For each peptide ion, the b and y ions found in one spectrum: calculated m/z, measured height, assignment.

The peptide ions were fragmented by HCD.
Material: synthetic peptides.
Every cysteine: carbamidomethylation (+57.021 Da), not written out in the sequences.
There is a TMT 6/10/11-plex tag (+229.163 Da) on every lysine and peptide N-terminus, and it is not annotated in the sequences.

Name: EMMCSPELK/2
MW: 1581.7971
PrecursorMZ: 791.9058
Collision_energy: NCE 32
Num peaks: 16
358.231 3 y4 2+
359.213 88 b1
376.276 100 y1
489.360 58 y2
490.253 67 b2
618.402 7 y3
621.294 46 b3
715.455 96 y4
781.324 52 b4
802.487 45 y5
868.356 57 b5
962.518 39 y6
1093.558 27 y7
1094.452 37 b7
1207.536 27 b8
1224.599 36 y8

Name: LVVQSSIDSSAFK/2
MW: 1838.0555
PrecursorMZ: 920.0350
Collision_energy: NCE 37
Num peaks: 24
343.254 100 b1
376.276 45 y1
442.323 97 b2
523.344 32 y2
541.391 53 b3
594.381 20 y3
669.450 33 b4
681.413 15 y4
756.482 16 b5
768.445 53 y5
843.514 15 b6
883.472 23 y6
956.598 6 b7
996.556 9 y7
1071.625 21 b8
1083.588 15 y8
1158.657 5 b9
1170.620 23 y9
1245.689 6 b10
1298.679 16 y10
1316.726 5 b11
1397.747 16 y11
1463.794 3 b12
1496.816 9 y12

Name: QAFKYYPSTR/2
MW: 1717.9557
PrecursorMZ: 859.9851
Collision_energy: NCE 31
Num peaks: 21
175.119 100 y1
276.167 15 y2
358.229 70 b1
429.266 42 b2
460.251 98 y4
548.831 20 b5 2+
572.322 13 y7 2+
576.334 15 b3
623.315 41 y5
630.363 59 b6 2+
645.856 12 y8 2+
681.374 35 y9 2+
722.405 17 b8 2+
772.929 29 b9 2+
786.378 59 y6
933.592 47 b4
1096.656 38 b5
1143.636 40 y7
1259.719 69 b6
1290.704 42 y8
1361.741 84 y9

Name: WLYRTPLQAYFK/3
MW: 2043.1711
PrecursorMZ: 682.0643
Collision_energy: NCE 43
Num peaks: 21
376.276 100 y1
416.250 67 b1
424.753 27 b4 2+
475.276 6 b5 2+
523.344 83 y2
523.803 4 b6 2+
529.334 61 b2
580.345 9 b7 2+
644.374 39 b8 2+
679.893 18 b9 2+
686.407 54 y3
692.397 33 b3
757.445 44 y4
761.424 12 b10 2+
814.972 10 y11 2+
848.498 3 b4
885.503 16 y5
998.587 5 y6
1095.640 16 y7
1196.688 5 y8
1358.778 3 b9

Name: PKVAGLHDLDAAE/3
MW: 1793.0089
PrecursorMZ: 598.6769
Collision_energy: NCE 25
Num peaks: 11
148.060 67 y1
219.098 78 y2
290.135 22 y3
405.162 11 y4
512.850 33 b6 2+
581.379 78 b7 2+
638.893 78 b8 2+
695.435 56 b9 2+
752.948 89 b10 2+
788.467 100 b11 2+
823.985 44 b12 2+

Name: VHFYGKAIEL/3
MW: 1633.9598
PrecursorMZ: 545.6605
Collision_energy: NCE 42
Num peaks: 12
132.102 6 y1
233.652 26 b2 2+
307.187 16 b3 2+
329.239 44 b1
388.718 4 b4 2+
417.229 13 b5 2+
466.298 100 b2
595.858 11 b6 2+
613.366 13 b3
631.377 8 b7 2+
859.545 4 y6
1022.608 1 y7

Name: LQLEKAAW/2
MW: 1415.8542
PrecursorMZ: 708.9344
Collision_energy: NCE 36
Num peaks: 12
205.097 8 y1
343.254 78 b1
471.313 85 b2
535.852 70 b5 2+
571.371 100 b6 2+
584.397 42 b3
606.889 100 b7 2+
704.429 51 y4
713.440 70 b4
833.472 43 y5
946.556 46 y6
1074.615 72 y7

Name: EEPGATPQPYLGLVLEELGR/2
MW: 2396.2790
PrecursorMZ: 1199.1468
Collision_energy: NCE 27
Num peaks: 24
175.119 4 y1
232.140 4 y2
345.224 11 y3
359.213 20 b1
474.267 12 y4
488.255 100 b2
585.308 2 b3
603.310 5 y5
642.330 5 b4
713.367 23 b5
716.394 9 y6
792.443 5 y14 2+
814.414 60 b6
842.967 3 y15 2+
928.546 3 y8
955.523 30 y18 2+
985.568 8 y9
1020.044 6 y19 2+
1039.526 20 b8
1098.652 4 y10
1358.768 14 y12
1412.726 4 b11
1583.879 21 y14
1910.038 8 y18

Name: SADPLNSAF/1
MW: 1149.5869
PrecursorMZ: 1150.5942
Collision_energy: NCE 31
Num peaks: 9
317.202 5 b1
388.239 6 b2
503.266 100 b3
600.319 6 b4
648.335 4 y6
713.403 10 b5
827.446 13 b6
914.478 9 b7
985.515 6 b8

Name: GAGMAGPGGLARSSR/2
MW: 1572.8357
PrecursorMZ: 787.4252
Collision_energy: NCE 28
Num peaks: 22
175.119 100 y1
262.151 14 y2
287.192 22 b1
349.183 35 y3
358.229 25 b2
415.250 18 b3
546.291 59 b4
608.814 11 y13 2+
613.337 26 b12 2+
617.328 46 b5
644.333 9 y14 2+
656.853 11 b13 2+
674.349 42 b6
700.369 59 b14 2+
828.424 14 b8
885.445 28 b9
900.501 18 y9
957.522 34 y10
998.529 19 b10
1028.560 12 y11
1069.566 15 b11
1216.621 17 y13

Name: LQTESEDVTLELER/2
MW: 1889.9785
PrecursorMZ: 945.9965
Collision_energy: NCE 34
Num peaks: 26
175.119 95 y1
304.162 10 y2
343.254 100 b1
417.246 53 y3
471.313 63 b2
546.288 13 y4
572.361 22 b3
659.372 10 y5
701.403 39 b4
760.420 16 y6
788.435 12 b5
859.488 80 y7
917.478 17 b6
974.515 16 y8
1032.505 64 b7
1103.558 7 y9
1131.573 18 b8
1190.590 19 y10
1232.621 13 b9
1319.633 7 y11
1345.705 5 b10
1420.680 13 y12
1474.747 7 b11
1548.739 8 y13
1587.832 1 b12
1716.874 2 b13